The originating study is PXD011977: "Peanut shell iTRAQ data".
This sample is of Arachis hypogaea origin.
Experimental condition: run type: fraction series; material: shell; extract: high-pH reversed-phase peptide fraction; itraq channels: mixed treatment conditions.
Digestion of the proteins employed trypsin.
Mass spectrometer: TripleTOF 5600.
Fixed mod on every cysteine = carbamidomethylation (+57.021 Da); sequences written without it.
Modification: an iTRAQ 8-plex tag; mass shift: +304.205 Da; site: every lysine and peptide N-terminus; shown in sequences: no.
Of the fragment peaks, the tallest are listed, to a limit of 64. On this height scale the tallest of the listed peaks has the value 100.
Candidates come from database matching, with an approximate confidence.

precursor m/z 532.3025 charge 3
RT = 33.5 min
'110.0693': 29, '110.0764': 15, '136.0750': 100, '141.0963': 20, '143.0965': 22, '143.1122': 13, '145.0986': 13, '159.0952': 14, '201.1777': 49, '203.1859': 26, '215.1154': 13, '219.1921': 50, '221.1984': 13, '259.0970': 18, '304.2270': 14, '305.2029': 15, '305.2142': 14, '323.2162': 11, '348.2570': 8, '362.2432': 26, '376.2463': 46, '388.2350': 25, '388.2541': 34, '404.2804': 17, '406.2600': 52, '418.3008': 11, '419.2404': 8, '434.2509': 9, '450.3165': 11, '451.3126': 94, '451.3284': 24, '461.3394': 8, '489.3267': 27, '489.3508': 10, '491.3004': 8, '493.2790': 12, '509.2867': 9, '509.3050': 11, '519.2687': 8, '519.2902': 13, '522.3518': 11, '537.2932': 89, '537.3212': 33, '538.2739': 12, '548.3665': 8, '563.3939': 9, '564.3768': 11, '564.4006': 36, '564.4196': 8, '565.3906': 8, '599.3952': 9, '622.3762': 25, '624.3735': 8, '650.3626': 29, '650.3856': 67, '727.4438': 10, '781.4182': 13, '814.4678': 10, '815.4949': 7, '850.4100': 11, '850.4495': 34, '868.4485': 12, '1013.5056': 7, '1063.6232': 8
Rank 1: TMIMSYIK
ID confidence: 99%
Chemical formula: C58[13C]14H123N15[15N]2O18S2 | Error: -14.2 ppm | Explained intensity: 42% | Bonds covered: 7 of 7 | Neutral mass: 1593.886 Da | Residues the ladder does not order: none
Assigned peaks: 136.0750 [imm Y] | 305.2142 [cleaved tag] | 406.2600 [b1] | 451.3126 [y1] | 509.3050 [a2] | 519.2902 [b2-H2O] | 537.2932 [b2] | 564.4006 [y2] | 622.3762 [a3] | 650.3856 [b3] | 727.4438 [y3] | 781.4182 [b4] | 814.4678 [y4] | 850.4495 [b5-H2O] | 868.4485 [b5] | 1013.5056 [b6-H2O]